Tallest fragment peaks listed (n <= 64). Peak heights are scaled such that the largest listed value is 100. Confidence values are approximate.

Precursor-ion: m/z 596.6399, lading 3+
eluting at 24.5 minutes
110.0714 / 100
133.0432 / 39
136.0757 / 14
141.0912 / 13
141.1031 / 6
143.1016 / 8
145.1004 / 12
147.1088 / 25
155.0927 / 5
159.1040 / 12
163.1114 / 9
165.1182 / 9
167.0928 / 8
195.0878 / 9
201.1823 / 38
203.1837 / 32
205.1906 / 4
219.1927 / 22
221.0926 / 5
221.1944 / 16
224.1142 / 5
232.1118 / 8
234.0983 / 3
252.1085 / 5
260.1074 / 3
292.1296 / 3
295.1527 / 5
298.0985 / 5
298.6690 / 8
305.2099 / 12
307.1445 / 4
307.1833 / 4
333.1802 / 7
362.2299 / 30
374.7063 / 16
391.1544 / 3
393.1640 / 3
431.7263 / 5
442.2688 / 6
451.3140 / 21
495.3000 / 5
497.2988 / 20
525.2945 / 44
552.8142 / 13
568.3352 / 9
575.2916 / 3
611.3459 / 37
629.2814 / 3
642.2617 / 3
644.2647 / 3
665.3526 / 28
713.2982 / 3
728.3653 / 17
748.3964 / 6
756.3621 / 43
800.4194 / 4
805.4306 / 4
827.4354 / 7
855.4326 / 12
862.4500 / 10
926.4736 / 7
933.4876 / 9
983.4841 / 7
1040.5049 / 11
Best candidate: (+304.21)-GYAC(+57.02)VAGGHC(+57.02)K(+304.21) (high)
Chemical formula: C62[13C]14H122N22[15N]2O21S2; Calculated monoisotopic mass: 1786.9068 Da; Mass error: -5.0 ppm; Backbone bonds with an ion: 9 of 10; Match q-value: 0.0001; Precursor neutral mass: 1786.898 Da; Order taken from the database: A3-C4
Ions assigned:
110.0714 / 100 "immonium H"
133.0432 / 39 "immonium C(cam)"
136.0757 / 14 "immonium Y"
141.0912 / 13 "?"
141.1031 / 6 "?"
143.1016 / 8 "?"
145.1004 / 12 "?"
147.1088 / 25 "?"
155.0927 / 5 "?"
159.1040 / 12 "?"
163.1114 / 9 "?"
165.1182 / 9 "?"
167.0928 / 8 "GH-28 internal"
195.0878 / 9 "GH internal"
201.1823 / 38 "?"
203.1837 / 32 "?"
205.1906 / 4 "?"
219.1927 / 22 "?"
221.0926 / 5 "?"
221.1944 / 16 "?"
224.1142 / 5 "?"
232.1118 / 8 "C(+57.02)V-28 internal"
234.0983 / 3 "?"
252.1085 / 5 "GGH internal"
260.1074 / 3 "C(+57.02)V internal"
292.1296 / 3 "?"
295.1527 / 5 "?"
298.0985 / 5 "?"
298.6690 / 8 "?"
305.2099 / 12 "whole tag"
307.1445 / 4 "?"
307.1833 / 4 "?"
333.1802 / 7 "?"
362.2299 / 30 "b1"
374.7063 / 16 "y3(2+)"
391.1544 / 3 "?"
393.1640 / 3 "?"
431.7263 / 5 "y5(2+)"
442.2688 / 6 "?"
451.3140 / 21 "y1"
495.3000 / 5 "?"
497.2988 / 20 "a2"
525.2945 / 44 "b2"
552.8142 / 13 "?"
568.3352 / 9 "a3"
575.2916 / 3 "?"
611.3459 / 37 "y2"
629.2814 / 3 "?"
642.2617 / 3 "?"
644.2647 / 3 "?"
665.3526 / 28 "?"
713.2982 / 3 "?"
728.3653 / 17 "a4"
748.3964 / 6 "y3"
756.3621 / 43 "b4"
800.4194 / 4 "?"
805.4306 / 4 "y4"
827.4354 / 7 "a5"
855.4326 / 12 "b5"
862.4500 / 10 "y5"
926.4736 / 7 "b6"
933.4876 / 9 "y6"
983.4841 / 7 "b7"
1040.5049 / 11 "b8"

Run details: The biological source of the sample is Capra hircus. Conditions of this sample: strain: Anhui white goat; material: ovary; itraq mix: prepubertal and pubertal ovaries. Peptides were produced with trypsin as the protease. Which instrument? Q Exactive HF.